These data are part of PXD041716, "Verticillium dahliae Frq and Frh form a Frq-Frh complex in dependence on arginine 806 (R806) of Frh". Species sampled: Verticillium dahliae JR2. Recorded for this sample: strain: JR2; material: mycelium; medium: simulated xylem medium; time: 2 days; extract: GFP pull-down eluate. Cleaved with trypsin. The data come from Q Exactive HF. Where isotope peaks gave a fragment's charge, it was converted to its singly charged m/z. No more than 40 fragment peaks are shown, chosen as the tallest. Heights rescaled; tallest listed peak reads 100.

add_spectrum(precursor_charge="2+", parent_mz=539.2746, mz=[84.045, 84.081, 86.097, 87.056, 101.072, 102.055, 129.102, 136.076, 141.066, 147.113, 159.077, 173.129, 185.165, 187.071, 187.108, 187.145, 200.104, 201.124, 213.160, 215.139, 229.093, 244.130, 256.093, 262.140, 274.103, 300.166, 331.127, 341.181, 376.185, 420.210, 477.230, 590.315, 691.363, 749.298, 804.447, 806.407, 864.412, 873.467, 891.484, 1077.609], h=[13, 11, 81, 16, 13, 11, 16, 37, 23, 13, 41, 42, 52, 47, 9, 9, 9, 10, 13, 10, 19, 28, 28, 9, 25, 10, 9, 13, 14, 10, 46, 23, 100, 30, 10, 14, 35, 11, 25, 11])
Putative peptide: GESITITNDK
ID confidence: high
PTMs: none
Theoretical neutral mass: 1076.5350 Da
Precursor error: -0.3 ppm
Backbone bonds with an ion: 8 of 9
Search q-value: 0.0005
Residues the ladder does not order: G1-E2
Assignments: Imm-E-H2O = 84.045; Imm-K-NH3 = 84.081; Imm-L/I = 86.097; Imm-N = 87.056; Imm-E = 102.055; y1-H2O = 129.102; y1 = 147.113; a2 = 159.077; int SI-CO = 173.129; b2 = 187.071; int IT-CO = 187.145; int SI = 201.124; int IT = 215.139; y2-H2O = 244.130; b3-H2O = 256.093; y2 = 262.140; b3 = 274.103; int TND = 331.127; y3 = 376.185; y4 = 477.230; y5 = 590.315; y6 = 691.363; y7 = 804.447; y8-H2O = 873.467; y8 = 891.484